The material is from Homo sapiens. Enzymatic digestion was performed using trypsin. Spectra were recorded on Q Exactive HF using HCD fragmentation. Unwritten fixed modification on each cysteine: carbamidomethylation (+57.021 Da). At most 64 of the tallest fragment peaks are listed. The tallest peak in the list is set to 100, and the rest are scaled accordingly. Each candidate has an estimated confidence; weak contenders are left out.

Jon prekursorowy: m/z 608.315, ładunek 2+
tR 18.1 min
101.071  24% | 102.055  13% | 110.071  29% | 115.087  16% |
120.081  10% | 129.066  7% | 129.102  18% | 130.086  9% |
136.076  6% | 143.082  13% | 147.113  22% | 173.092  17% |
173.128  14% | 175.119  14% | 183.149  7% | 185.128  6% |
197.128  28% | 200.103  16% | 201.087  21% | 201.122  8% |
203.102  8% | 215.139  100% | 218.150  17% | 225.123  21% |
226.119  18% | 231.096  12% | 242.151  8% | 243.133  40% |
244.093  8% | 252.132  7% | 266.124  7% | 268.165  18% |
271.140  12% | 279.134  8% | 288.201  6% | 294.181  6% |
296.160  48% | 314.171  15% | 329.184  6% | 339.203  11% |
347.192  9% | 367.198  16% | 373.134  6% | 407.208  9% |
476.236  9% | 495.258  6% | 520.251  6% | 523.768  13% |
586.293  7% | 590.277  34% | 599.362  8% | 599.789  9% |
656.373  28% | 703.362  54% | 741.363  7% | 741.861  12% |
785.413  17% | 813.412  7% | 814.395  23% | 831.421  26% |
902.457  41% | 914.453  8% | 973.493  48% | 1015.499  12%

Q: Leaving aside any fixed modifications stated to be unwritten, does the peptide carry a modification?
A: No.

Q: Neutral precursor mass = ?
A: Take the m/z, subtract 1.00728, multiply what remains by 2, and you get 1214.615 Da.

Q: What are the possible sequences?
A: ELAAQLNEEAK - 0.99

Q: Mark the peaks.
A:
ion	m/z
imm Q	101.071
a1	102.055
internal AA-CO	115.087
y1-H2O	129.102
y1-NH3	130.086
internal AA	143.082
y1	147.113
internal EA-CO	173.092
internal LA	185.128
internal AQ	200.103
internal EA	201.087
y2-NH3	201.122
a2	215.139
y2	218.150
b2-H2O	225.123
internal QL	242.151
b2	243.133
internal NE	244.093
internal AAQ	271.140
b3-H2O	296.160
b3	314.171
y3-H2O	329.184
y3	347.192
b4-H2O	367.198
internal NEE	373.134
y7-H2O++	407.208
y4	476.236
b5-H2O	495.258
y5	590.277
y6	703.362
y7-H2O	813.412
y7-NH3	814.395
y7	831.421
y8	902.457
y9	973.493

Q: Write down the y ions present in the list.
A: y1, y2, y3, y4, y5, y6, y7, y8 and y9.

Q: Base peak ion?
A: Ion a2 is the peak at m/z 215.139: the first 2 residues (EL), charge 1+, minus CO.

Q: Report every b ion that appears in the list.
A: b2 and b3.